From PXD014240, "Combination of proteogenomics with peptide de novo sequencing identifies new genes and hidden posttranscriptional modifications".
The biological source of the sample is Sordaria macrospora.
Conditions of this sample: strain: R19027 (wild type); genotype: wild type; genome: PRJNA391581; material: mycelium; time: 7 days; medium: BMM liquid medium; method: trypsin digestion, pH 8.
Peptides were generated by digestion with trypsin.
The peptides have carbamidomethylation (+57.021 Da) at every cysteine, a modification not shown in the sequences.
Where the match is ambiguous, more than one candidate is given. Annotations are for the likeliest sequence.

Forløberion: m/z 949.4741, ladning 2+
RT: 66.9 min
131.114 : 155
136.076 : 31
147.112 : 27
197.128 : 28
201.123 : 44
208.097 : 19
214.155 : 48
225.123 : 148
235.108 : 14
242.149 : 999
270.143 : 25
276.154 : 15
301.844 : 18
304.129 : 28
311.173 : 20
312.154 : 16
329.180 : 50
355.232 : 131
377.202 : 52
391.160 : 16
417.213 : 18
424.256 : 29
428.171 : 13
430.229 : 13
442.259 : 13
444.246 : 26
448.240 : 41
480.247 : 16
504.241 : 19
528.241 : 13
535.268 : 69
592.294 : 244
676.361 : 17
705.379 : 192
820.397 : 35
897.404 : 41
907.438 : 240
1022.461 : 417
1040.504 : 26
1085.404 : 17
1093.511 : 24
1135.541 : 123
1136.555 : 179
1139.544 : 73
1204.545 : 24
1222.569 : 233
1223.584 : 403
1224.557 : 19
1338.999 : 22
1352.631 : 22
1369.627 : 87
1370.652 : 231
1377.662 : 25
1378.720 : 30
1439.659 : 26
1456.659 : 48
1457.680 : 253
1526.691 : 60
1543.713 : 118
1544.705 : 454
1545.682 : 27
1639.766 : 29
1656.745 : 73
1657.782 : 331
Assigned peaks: y1 +K (147.112) | y2 +E (276.154) | y3 +T (377.202) | y4 +A (448.240) | y5 +S (535.268) | y6 +G (592.294) | y7 +I (705.379) | y8 +D (820.397) | y9 +S (907.438) | y10 +D (1022.461) | y11 +I (1135.541) | y12 +S (1222.569) | y13 +F (1369.627) | y14 +S (1456.659) | y15 +S (1543.713) | b2 +LQ (242.149) | b3 +I (355.232) | b4 +S (442.259) | b6 +SF (676.361) | y4-H2O (430.229) | y12-H2O (1204.545) | y13-NH3 (1352.631) | y14-NH3 (1439.659) | y15-NH3 (1526.691) | y16-NH3 (1639.766) | b2-NH3 (225.123) | b4-H2O (424.256) | a2 (214.155) | int(IS) (201.123) | int(SF) (235.108) | int(QIS) (329.180)
Putative peptide: LQISSFSIDSDIGSATEK
Est. probability: 99%
Close rivals: n/a
PTMs: none
Calculated monoisotopic mass: 1896.9317 Da
Intensity explained: 57%
Bonds covered: 16 of 17
Order not fixed by the main ion series: L1-Q2